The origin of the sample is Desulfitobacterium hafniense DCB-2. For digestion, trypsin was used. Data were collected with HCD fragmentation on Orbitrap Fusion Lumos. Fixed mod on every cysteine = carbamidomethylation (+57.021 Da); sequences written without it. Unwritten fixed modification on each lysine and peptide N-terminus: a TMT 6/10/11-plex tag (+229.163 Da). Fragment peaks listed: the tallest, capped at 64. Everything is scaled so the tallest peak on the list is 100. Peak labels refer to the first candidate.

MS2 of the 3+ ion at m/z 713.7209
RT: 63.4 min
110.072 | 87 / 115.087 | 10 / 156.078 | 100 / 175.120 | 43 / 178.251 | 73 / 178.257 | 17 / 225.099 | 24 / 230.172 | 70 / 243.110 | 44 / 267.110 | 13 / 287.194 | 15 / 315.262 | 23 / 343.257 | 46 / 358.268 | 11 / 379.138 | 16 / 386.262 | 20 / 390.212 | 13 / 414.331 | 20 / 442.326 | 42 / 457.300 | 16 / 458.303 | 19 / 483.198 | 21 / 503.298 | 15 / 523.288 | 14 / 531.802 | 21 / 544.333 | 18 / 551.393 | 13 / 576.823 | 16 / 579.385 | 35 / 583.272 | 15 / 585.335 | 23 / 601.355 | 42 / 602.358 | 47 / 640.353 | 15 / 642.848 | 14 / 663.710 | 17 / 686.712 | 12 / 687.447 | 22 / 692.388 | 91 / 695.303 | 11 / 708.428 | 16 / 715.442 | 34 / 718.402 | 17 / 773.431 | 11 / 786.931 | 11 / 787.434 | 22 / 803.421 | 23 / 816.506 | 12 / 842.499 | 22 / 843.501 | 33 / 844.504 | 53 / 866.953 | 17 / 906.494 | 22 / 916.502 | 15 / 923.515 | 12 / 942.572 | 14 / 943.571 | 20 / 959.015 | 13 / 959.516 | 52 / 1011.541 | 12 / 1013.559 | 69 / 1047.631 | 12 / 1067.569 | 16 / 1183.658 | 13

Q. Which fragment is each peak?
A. 175.120 y1, 390.212 y3, 503.298 y4, 640.353 y5, 803.421 y6, 916.502 y7, 1013.559 y8, 585.335 y9^2, 642.848 y10^2, 343.257 b1, 442.326 b2, 579.385 b3, 708.428 b4, 576.823 y9-17^2, 906.494 b6-64, 866.953 b12-17^2, 315.262 a1, 414.331 a2, 551.393 a3, 692.388 parent-64^3, 110.072 imm. H, 230.172 intact tag

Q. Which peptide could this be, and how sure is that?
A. LVHEM[+15.9949]DRPLYHLSQR, very high, 99%

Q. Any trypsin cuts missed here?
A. No missed sites.

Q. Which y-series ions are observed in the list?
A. y1, y3, y4, y5, y6, y7, y8, y9 and y10.

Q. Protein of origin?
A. UPF0182 protein DSY1630 (DSY1630, Q24X23), residues 88 to 102.

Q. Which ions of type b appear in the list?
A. b1, b2, b3 and b4.